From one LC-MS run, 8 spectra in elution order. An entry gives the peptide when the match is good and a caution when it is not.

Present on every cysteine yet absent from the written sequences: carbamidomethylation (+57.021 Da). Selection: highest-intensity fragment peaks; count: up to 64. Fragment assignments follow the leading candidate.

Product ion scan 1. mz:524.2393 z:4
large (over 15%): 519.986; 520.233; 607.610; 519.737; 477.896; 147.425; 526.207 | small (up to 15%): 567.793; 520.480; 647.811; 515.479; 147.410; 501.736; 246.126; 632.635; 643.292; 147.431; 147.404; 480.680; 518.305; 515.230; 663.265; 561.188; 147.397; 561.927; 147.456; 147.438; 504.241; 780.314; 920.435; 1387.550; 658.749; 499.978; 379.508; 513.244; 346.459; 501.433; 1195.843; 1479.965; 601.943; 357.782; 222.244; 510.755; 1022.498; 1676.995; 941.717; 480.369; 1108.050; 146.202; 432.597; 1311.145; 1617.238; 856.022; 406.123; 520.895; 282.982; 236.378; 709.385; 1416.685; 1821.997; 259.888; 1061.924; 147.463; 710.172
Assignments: 518.31 = y4; 567.79 = y11^2; 647.81 = y12^2 +C; 477.90 = y13^3 +H; 561.93 = y15^3 +DH; 607.61 = y16^3 +H; 526.21 = b4; 663.27 = b5 +H; 480.68 = b7^2 +HC; 780.31 = b14-NH3^2; 246.13 = a2; 519.74 = prec-H2O^4; 519.99 = prec-NH3^4; 520.23 = prec-NH3^4+i; 520.48 = prec-NH3^4+2i
Best hit: CIHDHHCGSQASSVKQSR
Assignment confidence: highly likely, 90%
Alternative assignments: none

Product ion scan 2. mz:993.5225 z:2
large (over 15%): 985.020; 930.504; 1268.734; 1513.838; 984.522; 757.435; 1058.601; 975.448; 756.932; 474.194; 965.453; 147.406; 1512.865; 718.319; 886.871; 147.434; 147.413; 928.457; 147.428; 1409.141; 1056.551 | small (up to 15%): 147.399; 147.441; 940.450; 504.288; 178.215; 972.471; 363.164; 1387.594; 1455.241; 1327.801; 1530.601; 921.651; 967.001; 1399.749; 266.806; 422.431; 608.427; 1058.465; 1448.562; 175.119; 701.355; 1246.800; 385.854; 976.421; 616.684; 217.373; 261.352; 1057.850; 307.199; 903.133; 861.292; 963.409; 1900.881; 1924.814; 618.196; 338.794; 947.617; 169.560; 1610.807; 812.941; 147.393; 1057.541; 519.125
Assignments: 175.12 = y1 +R; 504.29 = y4 +SKN; 930.50 = y8; 1058.60 = y9 +K; 1268.73 = y11 +PI; 1512.87 = y13 +PF; 756.93 = y13^2; 474.19 = b5; 718.32 = b7 +PF; 928.46 = b9 +PI; 1056.55 = b10 +K; 984.52 = prec-H2O^2; 985.02 = prec-NH3^2; 757.44 = y13^2+i
Best hit: SGSNQPFPIKPLSESKNR
Assignment confidence: highly likely, 90%
Alternative assignments: none

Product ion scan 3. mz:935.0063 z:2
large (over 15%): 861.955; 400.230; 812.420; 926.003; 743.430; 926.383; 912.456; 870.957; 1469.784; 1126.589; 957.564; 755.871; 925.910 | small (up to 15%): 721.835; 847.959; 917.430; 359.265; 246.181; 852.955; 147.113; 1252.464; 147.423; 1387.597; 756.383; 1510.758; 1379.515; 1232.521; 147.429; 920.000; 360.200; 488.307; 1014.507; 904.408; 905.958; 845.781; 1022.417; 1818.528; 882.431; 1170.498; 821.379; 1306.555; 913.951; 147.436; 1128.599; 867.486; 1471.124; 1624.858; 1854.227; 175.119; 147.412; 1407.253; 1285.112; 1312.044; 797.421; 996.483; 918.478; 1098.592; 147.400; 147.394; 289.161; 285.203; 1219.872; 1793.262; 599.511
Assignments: 147.11 = y1 +K; 246.18 = y2 +V; 359.27 = y3 +L; 488.31 = y4 +E; 743.43 = y7 +PSA; 957.56 = y9 +TI; 1469.78 = y15; 870.96 = y17^2 +RD; 285.20 = b2 +KR; 400.23 = b3 +D; 797.42 = b8; 912.46 = b9 +D; 1126.59 = b11 +TI; 1510.76 = b15; 755.87 = b15^2; 812.42 = b16^2 +L; 861.96 = b17^2 +V; 996.48 = b10-NH3; 852.96 = b17-H2O^2; 1098.59 = a11; 926.00 = prec-H2O^2
Best hit: KRDPGSVGDTIPSAELVK
Assignment confidence: almost certain, 99%
Alternative assignments: none

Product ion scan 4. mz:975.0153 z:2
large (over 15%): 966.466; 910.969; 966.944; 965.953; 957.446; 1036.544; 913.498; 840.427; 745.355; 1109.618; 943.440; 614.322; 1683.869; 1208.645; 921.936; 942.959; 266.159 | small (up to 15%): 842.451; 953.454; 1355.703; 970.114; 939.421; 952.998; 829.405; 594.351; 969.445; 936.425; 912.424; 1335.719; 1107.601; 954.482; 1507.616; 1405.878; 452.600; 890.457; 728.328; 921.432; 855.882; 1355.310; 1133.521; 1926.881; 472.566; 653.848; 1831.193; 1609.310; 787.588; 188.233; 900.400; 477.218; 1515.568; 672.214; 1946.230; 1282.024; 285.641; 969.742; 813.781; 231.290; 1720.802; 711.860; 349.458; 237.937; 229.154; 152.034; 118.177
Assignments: 614.32 = y6; 840.43 = y8 +PE; 1036.54 = y10 +PV; 1107.60 = y11 +A; 1208.65 = y12 +T; 1355.70 = y13 +F; 1683.87 = y16 +SQL; 910.97 = y17^2 +H; 266.16 = b2 +KH; 842.45 = b7; 913.50 = b8 +A; 1109.62 = b10 +PV; 1335.72 = b12 +PE
Best hit: KHSQLFTAPVPEGPTSPR
Assignment confidence: highly likely, 90%
Alternative assignments: none

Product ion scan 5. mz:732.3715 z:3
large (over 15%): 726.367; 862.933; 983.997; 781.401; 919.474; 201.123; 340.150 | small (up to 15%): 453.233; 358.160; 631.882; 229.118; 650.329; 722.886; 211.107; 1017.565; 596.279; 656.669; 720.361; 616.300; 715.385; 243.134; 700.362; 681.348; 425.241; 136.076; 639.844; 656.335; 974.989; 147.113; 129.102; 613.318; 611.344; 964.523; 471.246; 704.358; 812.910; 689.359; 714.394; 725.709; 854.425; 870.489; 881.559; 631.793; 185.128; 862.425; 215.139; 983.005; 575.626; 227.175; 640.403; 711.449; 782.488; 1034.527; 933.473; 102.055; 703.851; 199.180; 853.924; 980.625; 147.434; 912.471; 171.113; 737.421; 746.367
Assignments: 147.11 = y1 +K; 681.35 = y11^2; 781.40 = y13^2 +VT; 862.93 = y14^2 +Y; 919.47 = y15^2 +L; 613.32 = y15^3; 984.00 = y16^2 +E; 656.34 = y16^3; 689.36 = y17^3 +V; 229.12 = b2 +EV; 358.16 = b3 +E; 471.25 = b4 +L; 129.10 = y1-H2O; 853.92 = y14-H2O^2; 854.43 = y14-NH3^2; 974.99 = y16-H2O^2; 211.11 = b2-H2O; 340.15 = b3-H2O; 453.23 = b4-H2O; 616.30 = b5-H2O; 102.06 = a1; 201.12 = a2; 726.37 = prec-H2O^3; 215.14 = int(EL-CO); 243.13 = int(EL); 136.08 = immonium Y; 656.67 = y16^3+i
Best hit: EVELYVTEIEKEKEEAEK
Assignment confidence: highly likely, 90%
Alternative assignments: none

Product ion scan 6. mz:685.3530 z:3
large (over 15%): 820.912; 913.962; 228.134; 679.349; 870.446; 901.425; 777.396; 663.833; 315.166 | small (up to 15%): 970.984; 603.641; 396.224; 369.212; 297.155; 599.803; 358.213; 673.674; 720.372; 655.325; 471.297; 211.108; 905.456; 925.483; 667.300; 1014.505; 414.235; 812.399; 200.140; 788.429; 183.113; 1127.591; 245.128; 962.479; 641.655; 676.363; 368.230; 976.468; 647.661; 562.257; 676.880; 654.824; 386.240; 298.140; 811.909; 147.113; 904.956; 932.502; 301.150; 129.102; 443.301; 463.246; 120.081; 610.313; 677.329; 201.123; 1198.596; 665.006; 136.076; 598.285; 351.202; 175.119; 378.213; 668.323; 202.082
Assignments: 175.12 = y1 +R; 562.26 = y5; 788.43 = y7 +LL; 925.48 = y8 +H; 463.25 = y8^2; 1198.60 = y10 +CI; 599.80 = y10^2; 663.83 = y11^2 +Q; 720.37 = y12^2 +L; 777.40 = y13^2 +N; 820.91 = y14^2 +S; 870.45 = y15^2 +V; 913.96 = y16^2 +S; 970.98 = y17^2 +N; 647.66 = y17^3; 228.13 = b2 +LN; 315.17 = b3 +S; 414.24 = b4 +V; 654.82 = y11-H2O^2; 655.33 = y11-NH3^2; 811.91 = y14-H2O^2; 812.40 = y14-NH3^2; 904.96 = y16-H2O^2; 905.46 = y16-NH3^2; 962.48 = y17-NH3^2; 211.11 = b2-NH3; 297.16 = b3-H2O; 298.14 = b3-NH3; 396.22 = b4-H2O; 598.29 = b6-NH3; 200.14 = a2; 386.24 = a4; 679.35 = prec-H2O^3; 202.08 = int(NS); 301.15 = int(NSV)
Best hit: LNSVSNLQCIHLLENSGR
Assignment confidence: almost certain, 99%
Alternative assignments: none

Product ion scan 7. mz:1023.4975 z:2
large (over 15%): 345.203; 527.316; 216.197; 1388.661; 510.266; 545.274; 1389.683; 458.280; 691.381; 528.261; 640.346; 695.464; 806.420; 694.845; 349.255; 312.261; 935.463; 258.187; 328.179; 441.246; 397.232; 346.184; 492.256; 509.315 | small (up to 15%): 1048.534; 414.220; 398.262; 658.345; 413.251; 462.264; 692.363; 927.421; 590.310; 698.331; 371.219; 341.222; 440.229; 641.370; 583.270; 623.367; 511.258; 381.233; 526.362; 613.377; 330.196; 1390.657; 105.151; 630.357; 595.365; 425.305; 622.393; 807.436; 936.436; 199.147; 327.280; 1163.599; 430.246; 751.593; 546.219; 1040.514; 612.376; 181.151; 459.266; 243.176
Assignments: 462.26 = y4; 590.31 = y5 +Q; 1048.53 = y9; 1388.66 = y12 +PQD; 694.85 = y12^2; 658.35 = b6; 640.35 = b6-H2O
Best hit: SQELSLPQDLEDTQLSDK
Assignment confidence: about even, 60%
Alternative assignments: none

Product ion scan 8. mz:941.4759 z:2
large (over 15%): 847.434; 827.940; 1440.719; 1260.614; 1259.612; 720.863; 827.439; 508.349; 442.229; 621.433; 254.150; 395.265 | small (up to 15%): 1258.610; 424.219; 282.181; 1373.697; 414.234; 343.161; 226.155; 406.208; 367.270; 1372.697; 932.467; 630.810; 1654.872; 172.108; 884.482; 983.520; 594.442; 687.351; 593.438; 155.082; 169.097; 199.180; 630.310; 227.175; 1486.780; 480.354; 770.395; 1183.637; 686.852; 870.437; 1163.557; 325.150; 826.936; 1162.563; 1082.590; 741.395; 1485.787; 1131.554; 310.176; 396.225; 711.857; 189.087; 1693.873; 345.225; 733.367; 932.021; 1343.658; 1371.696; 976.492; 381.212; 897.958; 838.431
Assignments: 310.18 = y2 +YK; 381.21 = y3 +A; 741.40 = y7; 870.44 = y8 +E; 983.52 = y9 +L; 1082.59 = y10 +V; 1183.64 = y11 +T; 1343.66 = y12 +C; 1440.72 = y13 +P; 720.86 = y13^2; 770.40 = y14^2 +V; 1693.87 = y16 +PG; 847.43 = y16^2; 897.96 = y17^2 +T; 189.09 = b2 +ST; 343.16 = b4 +PG; 442.23 = b5 +V; 711.86 = y13-H2O^2; 838.43 = y16-H2O^2; 325.15 = b4-H2O; 424.22 = b5-H2O; 414.23 = a5; 932.47 = prec-H2O^2; 155.08 = int(PG); 254.15 = int(PGV)
Best hit: STPGVPCTVLEAFAAAYK
Assignment confidence: almost certain, 99%
Alternative assignments: none

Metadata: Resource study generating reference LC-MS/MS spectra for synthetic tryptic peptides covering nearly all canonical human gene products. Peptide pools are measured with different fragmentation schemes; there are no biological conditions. Sample details: run type: standard. Dissociation method: HCD. Sample: chemically synthesised peptides.